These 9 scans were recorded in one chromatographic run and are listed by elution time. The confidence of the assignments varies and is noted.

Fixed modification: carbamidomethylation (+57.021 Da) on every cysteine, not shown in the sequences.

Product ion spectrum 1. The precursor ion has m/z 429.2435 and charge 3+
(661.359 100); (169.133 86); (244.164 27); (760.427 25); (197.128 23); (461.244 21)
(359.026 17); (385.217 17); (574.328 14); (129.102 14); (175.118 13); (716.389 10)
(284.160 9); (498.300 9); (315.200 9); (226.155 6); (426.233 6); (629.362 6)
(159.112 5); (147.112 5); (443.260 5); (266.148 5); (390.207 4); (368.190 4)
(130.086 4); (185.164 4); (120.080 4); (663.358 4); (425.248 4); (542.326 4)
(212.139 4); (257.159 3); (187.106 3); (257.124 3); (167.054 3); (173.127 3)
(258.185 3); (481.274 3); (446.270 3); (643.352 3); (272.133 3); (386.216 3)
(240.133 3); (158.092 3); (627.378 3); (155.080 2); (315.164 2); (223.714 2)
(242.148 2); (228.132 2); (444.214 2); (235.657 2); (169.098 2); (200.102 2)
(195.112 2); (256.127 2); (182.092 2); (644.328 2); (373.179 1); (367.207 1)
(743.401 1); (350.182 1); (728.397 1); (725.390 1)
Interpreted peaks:
120.080,b2-18^2+
129.102,y1-18
130.086,y1-17
147.112,y1
226.155,y2-18
240.133,b2-17
244.164,y2
257.159,b2
315.164,internal-SVQ
315.200,y3
350.182,y7-17^2+
367.207,b3-18
368.190,b3-17
385.217,b3
386.216,y11^3+
425.248,y4-18
426.233,y4-17
443.260,y4
481.274,b4-17
498.300,b4
542.326,y5
629.362,y6
716.389,y7
725.390,b7-18
743.401,b7
Top hit: KQQLASSVQAPK with an M+1 precursor
How sure: highly likely, 90%

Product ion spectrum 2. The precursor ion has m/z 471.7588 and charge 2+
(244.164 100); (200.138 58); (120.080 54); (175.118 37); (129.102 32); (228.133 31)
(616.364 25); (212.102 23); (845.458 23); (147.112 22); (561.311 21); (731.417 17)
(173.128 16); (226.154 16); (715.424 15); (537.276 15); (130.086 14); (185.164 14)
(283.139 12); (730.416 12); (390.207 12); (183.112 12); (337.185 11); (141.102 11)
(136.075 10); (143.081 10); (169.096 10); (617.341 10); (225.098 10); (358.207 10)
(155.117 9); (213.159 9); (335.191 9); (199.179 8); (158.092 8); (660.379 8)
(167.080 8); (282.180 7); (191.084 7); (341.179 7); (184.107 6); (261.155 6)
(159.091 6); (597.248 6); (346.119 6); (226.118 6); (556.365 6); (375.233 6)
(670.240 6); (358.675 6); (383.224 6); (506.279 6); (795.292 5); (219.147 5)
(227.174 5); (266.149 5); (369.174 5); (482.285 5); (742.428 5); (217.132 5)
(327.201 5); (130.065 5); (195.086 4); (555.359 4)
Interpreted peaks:
158.092,y1-17
159.091,imm W
175.118,y1
184.107,a2
212.102,b2
283.139,b3
358.207,y3-17
375.233,y3
561.311,y4
660.379,y5
731.417,y6
845.458,y7
Top hit: PNAVWTVR
How sure: almost certain, 99%

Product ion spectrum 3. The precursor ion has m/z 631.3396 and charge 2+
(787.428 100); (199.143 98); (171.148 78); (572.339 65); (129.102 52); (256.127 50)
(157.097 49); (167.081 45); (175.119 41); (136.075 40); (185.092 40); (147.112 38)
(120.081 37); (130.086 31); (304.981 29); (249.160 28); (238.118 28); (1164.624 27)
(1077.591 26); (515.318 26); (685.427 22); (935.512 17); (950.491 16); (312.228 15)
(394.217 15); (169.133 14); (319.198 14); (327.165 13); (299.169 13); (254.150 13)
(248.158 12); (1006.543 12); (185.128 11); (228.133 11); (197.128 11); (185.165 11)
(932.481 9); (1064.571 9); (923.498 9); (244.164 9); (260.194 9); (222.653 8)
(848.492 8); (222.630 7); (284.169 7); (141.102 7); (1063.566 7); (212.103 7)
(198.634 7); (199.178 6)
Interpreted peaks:
129.102,y1-18
130.086,y1-17
136.075,imm Y
147.112,y1
157.097,a2
167.081,b2-18
169.133,internal-PV-28
185.092,b2
197.128,internal-PV
228.133,a3
238.118,b3-18
248.158,y2
254.150,internal-GPV
256.127,b3
299.169,a4
319.198,y3
327.165,b4
515.318,y5
572.339,y6
685.427,y7
848.492,y8
935.512,y9
1077.591,y11
1164.624,y12
Top hit: PSAASYLGPVATK
How sure: almost certain, 99%

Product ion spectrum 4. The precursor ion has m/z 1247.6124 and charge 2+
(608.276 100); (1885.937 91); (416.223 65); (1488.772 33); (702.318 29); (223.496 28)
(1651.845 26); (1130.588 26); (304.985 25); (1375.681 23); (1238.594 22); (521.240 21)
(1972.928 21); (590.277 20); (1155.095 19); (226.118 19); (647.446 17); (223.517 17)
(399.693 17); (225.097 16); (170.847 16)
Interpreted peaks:
225.097,internal-HS
226.118,internal-PQ
416.223,y4
521.240,b5
608.276,b6
1130.588,y11
1238.594,precursor-17^2+
1375.681,y14
1488.772,y15
1651.845,y16
1885.937,y18
Top hit: ASPQHSPHYLASSPAAFNTLPSGR with an M+1 precursor
How sure: highly likely, 90%

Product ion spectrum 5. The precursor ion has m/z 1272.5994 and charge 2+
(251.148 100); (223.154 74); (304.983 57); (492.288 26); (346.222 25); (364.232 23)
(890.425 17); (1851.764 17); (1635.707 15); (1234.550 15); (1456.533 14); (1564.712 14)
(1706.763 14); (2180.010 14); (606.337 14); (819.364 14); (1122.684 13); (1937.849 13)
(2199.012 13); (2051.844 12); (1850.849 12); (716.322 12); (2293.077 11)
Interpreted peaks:
223.154,a2
251.148,b2
346.222,b3-18
364.232,b3
492.288,b4
606.337,b5
819.364,y7
1234.550,y12
1564.712,y16
1706.763,y18
1850.849,y20
1937.849,y21
2180.010,y23
2293.077,y24
Top hit: HLLQNSGSAATSAAMAAAASSSYYGR with an M+1 precursor
How sure: highly likely, 90%

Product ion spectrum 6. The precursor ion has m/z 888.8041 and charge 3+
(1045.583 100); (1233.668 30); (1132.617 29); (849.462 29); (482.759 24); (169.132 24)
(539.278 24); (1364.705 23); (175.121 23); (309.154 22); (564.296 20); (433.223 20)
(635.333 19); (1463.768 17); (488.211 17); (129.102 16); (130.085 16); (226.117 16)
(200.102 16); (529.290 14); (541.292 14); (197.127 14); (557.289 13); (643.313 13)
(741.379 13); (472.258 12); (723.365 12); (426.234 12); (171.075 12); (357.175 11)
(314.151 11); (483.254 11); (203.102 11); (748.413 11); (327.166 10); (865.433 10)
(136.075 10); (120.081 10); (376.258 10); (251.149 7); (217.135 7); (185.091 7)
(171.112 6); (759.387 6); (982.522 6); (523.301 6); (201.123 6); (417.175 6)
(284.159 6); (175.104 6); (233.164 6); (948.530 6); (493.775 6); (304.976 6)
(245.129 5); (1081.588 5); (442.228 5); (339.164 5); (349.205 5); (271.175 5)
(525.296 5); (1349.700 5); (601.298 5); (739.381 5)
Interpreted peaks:
129.102,y1-18
130.085,y1-17
169.132,internal-PV-28
175.104,y3^2+
185.091,b2-18
197.127,internal-PV
201.123,internal-SL
203.102,b2
284.159,internal-SPV
349.205,y3
357.175,internal-TPSA
417.175,internal-MTSP
442.228,internal-SLP(+15.99)Q
523.301,y10^2+
541.292,internal-P(+15.99)QTVV
557.289,internal-PSATSL
564.296,y5
635.333,y6
741.379,b8-18
748.413,y7
759.387,b8
849.462,y8
948.530,y9
1045.583,y10
1132.617,y11
1233.668,y12
1364.705,y13
1463.768,y14
Top hit: TTPSATSLP(+15.99)QTVVMTSPVTLASQTTK with an M+1 precursor
How sure: more likely than not, 65%
Alternatives: TTPSATSLPQTVVM(+15.99)TSPVTLASQTTK with an M+1 precursor - less likely, 25%
Too few site-determining ions to place the modification firmly.

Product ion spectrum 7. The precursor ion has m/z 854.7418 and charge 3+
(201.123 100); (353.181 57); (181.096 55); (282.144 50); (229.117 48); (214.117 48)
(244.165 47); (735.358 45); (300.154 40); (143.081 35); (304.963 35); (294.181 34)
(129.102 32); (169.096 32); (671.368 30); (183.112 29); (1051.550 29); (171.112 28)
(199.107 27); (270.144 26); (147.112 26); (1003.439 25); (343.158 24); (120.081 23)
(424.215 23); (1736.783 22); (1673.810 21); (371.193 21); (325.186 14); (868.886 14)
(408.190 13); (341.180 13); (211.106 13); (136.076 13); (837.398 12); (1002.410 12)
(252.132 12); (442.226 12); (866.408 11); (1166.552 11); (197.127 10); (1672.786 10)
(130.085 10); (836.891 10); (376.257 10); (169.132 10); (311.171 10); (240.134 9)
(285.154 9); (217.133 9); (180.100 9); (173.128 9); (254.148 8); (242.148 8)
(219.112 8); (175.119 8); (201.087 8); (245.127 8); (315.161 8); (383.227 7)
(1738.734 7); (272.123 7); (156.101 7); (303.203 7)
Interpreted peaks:
120.081,imm F
129.102,y1-18
130.085,y1-17
136.076,imm Y
147.112,y1
201.123,a2
211.106,b2-18
214.117,internal-AAA
229.117,b2
240.134,internal-AAP
242.148,internal-VAA
252.132,internal-APT-18
270.144,internal-APT
282.144,b3-18
285.154,internal-AAAA
300.154,b3
303.203,y3
311.171,internal-AAAP
341.180,internal-AAPT
353.181,b4-18
371.193,b4
383.227,internal-APTL
408.190,internal-PFY
424.215,b5-18
442.226,b5
671.368,y7-64
735.358,y7
836.891,y14-64^2+
837.398,y14-64^2+ M+1
866.408,y8
868.886,y14^2+
1166.552,y10
1672.786,y14-64
1736.783,y14
Top hit: EVAAAAPTLPFYYYHMPSM(+15.99)TGVK with an M+2 precursor
How sure: highly likely, 85%
Alternatives: another sequence or form - less likely, 15%

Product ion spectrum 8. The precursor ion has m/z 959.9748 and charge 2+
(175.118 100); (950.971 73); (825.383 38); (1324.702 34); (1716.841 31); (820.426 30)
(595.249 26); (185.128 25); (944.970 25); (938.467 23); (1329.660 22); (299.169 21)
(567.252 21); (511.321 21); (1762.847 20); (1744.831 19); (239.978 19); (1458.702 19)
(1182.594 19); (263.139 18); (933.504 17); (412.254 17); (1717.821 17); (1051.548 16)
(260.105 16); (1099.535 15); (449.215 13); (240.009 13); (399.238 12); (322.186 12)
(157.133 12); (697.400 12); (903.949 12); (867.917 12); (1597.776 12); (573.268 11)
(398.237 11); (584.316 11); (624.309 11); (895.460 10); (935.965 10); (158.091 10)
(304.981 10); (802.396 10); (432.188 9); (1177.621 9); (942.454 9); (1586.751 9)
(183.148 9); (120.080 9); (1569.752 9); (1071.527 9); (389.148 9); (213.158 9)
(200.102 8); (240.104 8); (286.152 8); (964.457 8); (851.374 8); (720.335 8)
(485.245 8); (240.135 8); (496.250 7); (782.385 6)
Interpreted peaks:
120.080,imm F
157.133,a2
158.091,y1-17
175.118,y1
185.128,b2
260.105,internal-MQ
322.186,y2
496.250,y4
567.252,a5
595.249,b5
624.309,y6
802.396,y14^2+
820.426,y8
867.917,y15^2+
933.504,y9
950.971,precursor-18^2+
1071.527,a9
1099.535,b9
1177.621,y11
1324.702,y12
1458.702,y13-17
1586.751,y14-17
1597.776,b15
1716.841,a16
1744.831,b16
Top hit: LAMQEFMILPVGASSFR, carrying a sodium ion in place of a proton (+21.982 Da) at an undetermined site
How sure: highly likely, 90%

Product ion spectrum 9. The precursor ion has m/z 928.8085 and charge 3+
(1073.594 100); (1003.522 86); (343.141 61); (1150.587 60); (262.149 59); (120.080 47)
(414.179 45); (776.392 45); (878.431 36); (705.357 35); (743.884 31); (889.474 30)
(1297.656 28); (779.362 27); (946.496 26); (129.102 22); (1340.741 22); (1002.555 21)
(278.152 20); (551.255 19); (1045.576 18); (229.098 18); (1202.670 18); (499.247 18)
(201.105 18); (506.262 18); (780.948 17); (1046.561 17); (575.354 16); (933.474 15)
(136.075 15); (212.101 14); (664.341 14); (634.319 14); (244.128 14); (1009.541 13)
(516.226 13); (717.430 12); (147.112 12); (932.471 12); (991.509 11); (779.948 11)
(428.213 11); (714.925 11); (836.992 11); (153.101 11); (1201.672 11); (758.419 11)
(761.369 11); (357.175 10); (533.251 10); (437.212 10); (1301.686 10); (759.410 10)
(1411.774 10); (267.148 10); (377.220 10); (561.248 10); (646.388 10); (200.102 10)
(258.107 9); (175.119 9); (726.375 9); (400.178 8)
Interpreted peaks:
120.080,imm F
129.102,y1-18
136.075,imm Y
147.112,y1
200.102,internal-AQ
201.105,internal-PM-28
229.098,internal-PM
258.107,internal-QE
278.152,y2
343.141,internal-PMN
357.175,internal-QEV
377.220,y3
400.178,internal-AAQE
414.179,internal-APMN
428.213,internal-AQEV
506.262,y4
561.248,internal-PMNAF
575.354,b5
634.319,y5
646.388,b6
705.357,y6
717.430,b7
743.884,b15^2+
776.392,y7
889.474,b9
946.496,y9
1002.555,b10
1003.522,y10
1073.594,b11
1150.587,y11
1297.656,y12
1301.686,b13
Top hit: KLAYVAAGDLAPMNAFFGGLAAQEVMK with an M+1 precursor
How sure: almost certain, 99%

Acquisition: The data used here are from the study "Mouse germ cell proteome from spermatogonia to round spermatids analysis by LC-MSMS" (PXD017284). Species of origin: Mus musculus. Sample conditions: material: male germ cells; fraction: fraction 5. Protein cleavage by trypsin. Recorded with HCD fragmentation (instrument: Q Exactive HF).